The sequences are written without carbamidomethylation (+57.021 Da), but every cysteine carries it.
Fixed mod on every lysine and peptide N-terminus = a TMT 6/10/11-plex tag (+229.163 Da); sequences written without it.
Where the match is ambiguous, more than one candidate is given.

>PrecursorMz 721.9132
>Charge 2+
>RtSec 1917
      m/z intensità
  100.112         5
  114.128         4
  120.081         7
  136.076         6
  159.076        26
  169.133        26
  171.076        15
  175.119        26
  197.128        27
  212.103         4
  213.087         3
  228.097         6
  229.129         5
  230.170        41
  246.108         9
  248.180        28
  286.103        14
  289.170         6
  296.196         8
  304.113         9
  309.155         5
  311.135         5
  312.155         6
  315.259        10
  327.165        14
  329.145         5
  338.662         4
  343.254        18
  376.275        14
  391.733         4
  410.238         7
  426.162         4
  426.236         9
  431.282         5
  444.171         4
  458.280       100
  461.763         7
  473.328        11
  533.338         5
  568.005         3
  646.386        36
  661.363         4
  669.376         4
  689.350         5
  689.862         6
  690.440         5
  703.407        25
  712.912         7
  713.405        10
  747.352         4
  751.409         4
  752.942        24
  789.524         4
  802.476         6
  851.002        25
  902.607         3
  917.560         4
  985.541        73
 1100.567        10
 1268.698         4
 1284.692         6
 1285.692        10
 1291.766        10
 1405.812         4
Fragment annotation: 175.12 [y1 +R] | 661.36 [y7] | 985.54 [y10 +PNL] | 1100.57 [y11 +D] | 343.25 [b1 +L] | 458.28 [b2 +D] | 669.38 [b4 +PN] | 1268.70 [b11] | 229.13 [y2-NH3] | 315.26 [a1] | 712.91 [p-H2O++] | 230.17 [cleaved tag]
Hits:
* LDPNLSAASVAR - 0.90
Molecular formula: C59[13C]4H108N17[15N]O20 | Calculated monoisotopic mass: 1441.8092 Da | Mass error: +1.8 ppm | Explained intensity: 37% | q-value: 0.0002 | Residues whose order the peaks leave open: P3-N4, S6-A11

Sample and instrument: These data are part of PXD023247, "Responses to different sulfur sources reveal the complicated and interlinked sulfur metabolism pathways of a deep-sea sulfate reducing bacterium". The sample under study is from Oceanidesulfovibrio marinus. Sample details: run type: fraction series; strain: CS1; material: cells. Enzyme: trypsin. Instrument: Q Exactive Plus (fragmentation by HCD).